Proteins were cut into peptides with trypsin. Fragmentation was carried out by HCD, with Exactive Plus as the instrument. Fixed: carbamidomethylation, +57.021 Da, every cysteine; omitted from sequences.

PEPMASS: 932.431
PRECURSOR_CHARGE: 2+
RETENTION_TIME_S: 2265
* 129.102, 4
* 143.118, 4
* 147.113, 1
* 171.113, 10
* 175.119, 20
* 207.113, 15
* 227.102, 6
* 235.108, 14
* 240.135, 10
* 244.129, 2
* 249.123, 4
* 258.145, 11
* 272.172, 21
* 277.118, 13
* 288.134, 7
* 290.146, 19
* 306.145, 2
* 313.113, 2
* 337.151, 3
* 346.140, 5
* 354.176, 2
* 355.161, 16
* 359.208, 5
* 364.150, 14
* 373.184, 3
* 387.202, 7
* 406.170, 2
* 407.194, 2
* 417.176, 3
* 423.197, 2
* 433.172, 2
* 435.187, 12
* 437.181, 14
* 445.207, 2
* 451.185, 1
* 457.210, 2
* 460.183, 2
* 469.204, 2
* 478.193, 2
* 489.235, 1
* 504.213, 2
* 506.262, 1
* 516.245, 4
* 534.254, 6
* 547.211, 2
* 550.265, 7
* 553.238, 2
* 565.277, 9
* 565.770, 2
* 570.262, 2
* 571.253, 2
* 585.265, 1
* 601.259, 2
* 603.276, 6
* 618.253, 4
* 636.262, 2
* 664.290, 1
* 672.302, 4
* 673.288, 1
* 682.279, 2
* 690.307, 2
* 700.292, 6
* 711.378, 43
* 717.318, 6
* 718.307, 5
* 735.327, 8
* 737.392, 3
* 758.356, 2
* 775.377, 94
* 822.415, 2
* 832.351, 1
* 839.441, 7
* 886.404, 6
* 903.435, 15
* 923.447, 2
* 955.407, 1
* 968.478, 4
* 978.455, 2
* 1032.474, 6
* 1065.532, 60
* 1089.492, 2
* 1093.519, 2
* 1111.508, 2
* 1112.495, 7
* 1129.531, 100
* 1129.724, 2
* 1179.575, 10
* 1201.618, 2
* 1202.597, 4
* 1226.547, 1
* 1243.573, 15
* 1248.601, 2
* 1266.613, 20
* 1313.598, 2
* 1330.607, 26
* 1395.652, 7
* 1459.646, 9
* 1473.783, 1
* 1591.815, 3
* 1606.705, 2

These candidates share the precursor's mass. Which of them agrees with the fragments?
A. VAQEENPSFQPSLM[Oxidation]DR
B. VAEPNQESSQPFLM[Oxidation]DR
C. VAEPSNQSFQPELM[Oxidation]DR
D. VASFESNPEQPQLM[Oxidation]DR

D, sequence VASFESNPEQPQLM[Oxidation]DR.

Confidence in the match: secure
Fragment matches:
a2: 143.118
b2: 171.113
y1: 175.119
int SF-CO: 207.113
int PE: 227.102
int SF: 235.108
b3-H2O: 240.135
int FE-CO: 249.123
b3: 258.145
int FE: 277.118
int ASF-H2O: 288.134
y2: 290.146
int ASF: 306.145
int PEQ-H2O: 337.151
int SFE-H2O: 346.140
int QPQ: 354.176
int PEQ: 355.161
int SFE: 364.150
y3-CH4SO: 373.184
b4-H2O: 387.202
int ASFE: 435.187
y3: 437.181
int SFES: 451.185
int NPEQ: 469.204
int FESN: 478.193
int QLM[Oxidation]D: 504.213
a5: 506.262
b5-H2O: 516.245
b5: 534.254
y4: 550.265
b6-H2O: 603.276
y6-CH4SO: 711.378
b7-H2O: 717.318
b7-NH3: 718.307
b7: 735.327
y6-NH3: 758.356
y6: 775.377
y7-CH4SO: 839.441
y7-NH3: 886.404
y7: 903.435
y8-CH4SO: 968.478
y8: 1032.474
y9-CH4SO: 1065.532
b10: 1089.492
y9-NH3: 1112.495
y9: 1129.531
y10-CH4SO: 1179.575
y10-NH3: 1226.547
y10: 1243.573
y11-CH4SO: 1266.613
y11: 1330.607
y12-CH4SO: 1395.652
y12: 1459.646
y13: 1606.705